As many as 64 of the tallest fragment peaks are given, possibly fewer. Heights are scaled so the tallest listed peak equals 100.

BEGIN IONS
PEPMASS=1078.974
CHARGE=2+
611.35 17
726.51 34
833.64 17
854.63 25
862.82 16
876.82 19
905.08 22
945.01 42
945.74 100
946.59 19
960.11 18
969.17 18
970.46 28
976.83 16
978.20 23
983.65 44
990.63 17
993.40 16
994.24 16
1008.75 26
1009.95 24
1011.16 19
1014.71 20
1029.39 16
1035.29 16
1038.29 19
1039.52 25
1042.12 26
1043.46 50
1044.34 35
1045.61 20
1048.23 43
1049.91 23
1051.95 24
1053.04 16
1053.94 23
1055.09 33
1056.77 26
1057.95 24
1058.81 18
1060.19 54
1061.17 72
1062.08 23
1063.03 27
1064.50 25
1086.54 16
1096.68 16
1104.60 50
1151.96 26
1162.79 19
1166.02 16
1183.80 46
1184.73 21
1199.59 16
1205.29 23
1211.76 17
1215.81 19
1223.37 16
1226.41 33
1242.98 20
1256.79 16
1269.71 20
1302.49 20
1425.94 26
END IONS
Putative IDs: {"YGQGPNDELSLEQN[+0.9840]GDYTR": "95%"}
Elemental formula: C90H133N25O37
Share of listed intensity explained: 18%
Bonds covered: 10 of 18
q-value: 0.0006
Neutral mass: 2155.933 Da
Order not shown by the fragments: Y1-G2, P5-D7, E8-L9, G15-R19
Peak labels:
611.35: y5
726.51: y6
833.64: a8
854.63: y7
876.82: y15++
905.08: y16++
969.17: y17++
983.65: y8
1096.68: y9
1183.80: y10
1184.73: y10 13C
1425.94: y12

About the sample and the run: The sample was obtained from Selaginella moellendorffii. Sample details: run type: fraction series; material: green tissue; extract: native protein extract, size exclusion chromatography; fraction: SEC fraction 26. The proteins were cleaved with trypsin. Analysis was carried out on Orbitrap Fusion Lumos. Expect fragment mass errors of up to 0.5 m/z.